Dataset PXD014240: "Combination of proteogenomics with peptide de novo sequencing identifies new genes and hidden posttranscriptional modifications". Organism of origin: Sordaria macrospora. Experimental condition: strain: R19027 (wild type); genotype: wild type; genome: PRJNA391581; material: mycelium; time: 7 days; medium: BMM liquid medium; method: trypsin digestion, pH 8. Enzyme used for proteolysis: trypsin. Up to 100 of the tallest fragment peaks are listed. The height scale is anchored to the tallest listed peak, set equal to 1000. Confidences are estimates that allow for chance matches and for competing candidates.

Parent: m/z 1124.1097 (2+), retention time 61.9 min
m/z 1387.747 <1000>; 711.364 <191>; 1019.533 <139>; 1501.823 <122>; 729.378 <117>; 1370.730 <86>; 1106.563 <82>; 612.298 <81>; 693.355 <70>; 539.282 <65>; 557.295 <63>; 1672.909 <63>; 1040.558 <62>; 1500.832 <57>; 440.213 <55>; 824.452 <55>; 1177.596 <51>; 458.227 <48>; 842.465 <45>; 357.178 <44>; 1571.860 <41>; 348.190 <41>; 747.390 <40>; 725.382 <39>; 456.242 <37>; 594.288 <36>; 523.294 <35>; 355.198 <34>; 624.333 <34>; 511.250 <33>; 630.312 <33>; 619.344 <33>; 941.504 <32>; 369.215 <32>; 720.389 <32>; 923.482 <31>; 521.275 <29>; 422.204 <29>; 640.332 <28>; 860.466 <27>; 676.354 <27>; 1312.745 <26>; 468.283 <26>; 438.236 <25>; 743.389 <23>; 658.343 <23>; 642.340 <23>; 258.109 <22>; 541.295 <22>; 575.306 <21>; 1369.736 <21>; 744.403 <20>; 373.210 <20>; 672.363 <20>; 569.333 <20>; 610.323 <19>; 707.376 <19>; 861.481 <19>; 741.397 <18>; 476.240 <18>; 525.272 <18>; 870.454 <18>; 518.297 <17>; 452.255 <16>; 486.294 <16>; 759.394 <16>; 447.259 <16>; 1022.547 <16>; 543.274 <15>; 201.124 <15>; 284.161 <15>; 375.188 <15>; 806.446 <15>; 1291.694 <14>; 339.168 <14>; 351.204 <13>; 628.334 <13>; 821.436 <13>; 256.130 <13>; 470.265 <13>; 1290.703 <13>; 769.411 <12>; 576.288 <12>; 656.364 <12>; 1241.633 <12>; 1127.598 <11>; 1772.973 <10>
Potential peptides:
1. TSSVTVTAIPLASPTTTTAVSNK	almost certain
Modified residues: none
Elemental formula: C96H167N25O36
Explained intensity: 58%
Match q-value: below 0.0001
Organism: Sordaria macrospora
Neutral mass: 2246.205 Da
Order taken from the database: T1-V4, P14-T15, S21-K23
What each peak is: int. VT (201.124); int. ASP (256.130); b3-H2O (258.109); y3 (348.190); b4-H2O (357.178); int. PLAS (369.215); int. TVTA (373.210); b4 (375.188); y4 (447.259); b5-H2O (458.227); b5 (476.240); y5 (518.297); b6-H2O (557.295); b6 (575.306); y6 (619.344); b7-H2O (658.343); b7 (676.354); y7 (720.389); b8-H2O (729.378); b8 (747.390); y8 (821.436); b9-H2O (842.465); b9 (860.466); y10 (1019.533); y11 (1106.563); y12 (1177.596); y13 (1290.703); y14-H2O (1369.736); y14-NH3 (1370.730); y14 (1387.747); y15 (1500.832); y16 (1571.860); y17 (1672.909)